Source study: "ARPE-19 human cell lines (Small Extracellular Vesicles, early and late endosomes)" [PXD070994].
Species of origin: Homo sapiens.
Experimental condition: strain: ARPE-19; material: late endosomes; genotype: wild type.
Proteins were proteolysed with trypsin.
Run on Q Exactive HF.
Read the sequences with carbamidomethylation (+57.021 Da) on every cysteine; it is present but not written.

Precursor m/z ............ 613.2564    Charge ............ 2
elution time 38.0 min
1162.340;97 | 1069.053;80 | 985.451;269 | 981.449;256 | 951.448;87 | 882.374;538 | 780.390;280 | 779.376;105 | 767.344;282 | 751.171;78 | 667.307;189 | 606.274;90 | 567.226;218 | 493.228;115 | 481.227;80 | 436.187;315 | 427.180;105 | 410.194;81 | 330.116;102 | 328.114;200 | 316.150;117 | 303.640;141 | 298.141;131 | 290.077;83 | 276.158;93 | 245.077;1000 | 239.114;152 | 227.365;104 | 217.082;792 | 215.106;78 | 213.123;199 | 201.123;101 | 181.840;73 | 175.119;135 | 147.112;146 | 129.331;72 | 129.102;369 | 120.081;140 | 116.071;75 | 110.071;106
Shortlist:
#1 DEVDSLMCEK [high]
PTMs: only the fixed ones | Chemical formula: C48H80N12O21S2 | Calculated mass: 1224.5002 Da | Precursor error: -1.6 ppm | Intensity explained: 55% | Bond coverage: 7 of 9 | Organism: Homo sapiens
Assigned peaks:
1162.340;97 <n/a> | 1069.053;80 <n/a> | 985.451;269 <n/a> | 981.449;256 <y8> | 951.448;87 <n/a> | 882.374;538 <y7> | 780.390;280 <n/a> | 779.376;105 <n/a> | 767.344;282 <y6> | 751.171;78 <n/a> | 667.307;189 <n/a> | 606.274;90 <n/a> | 567.226;218 <y4> | 493.228;115 <n/a> | 481.227;80 <n/a> | 436.187;315 <y3> | 427.180;105 <n/a> | 410.194;81 <n/a> | 330.116;102 <n/a> | 328.114;200 <n/a> | 316.150;117 <a3> | 303.640;141 <n/a> | 298.141;131 <n/a> | 290.077;83 <n/a> | 276.158;93 <y2> | 245.077;1000 <b2> | 239.114;152 <n/a> | 227.365;104 <n/a> | 217.082;792 <a2> | 215.106;78 <n/a> | 213.123;199 <n/a> | 201.123;101 <int(SL)> | 181.840;73 <n/a> | 175.119;135 <n/a> | 147.112;146 <y1> | 129.331;72 <n/a> | 129.102;369 <y1-H2O> | 120.081;140 <n/a> | 116.071;75 <n/a> | 110.071;106 <n/a>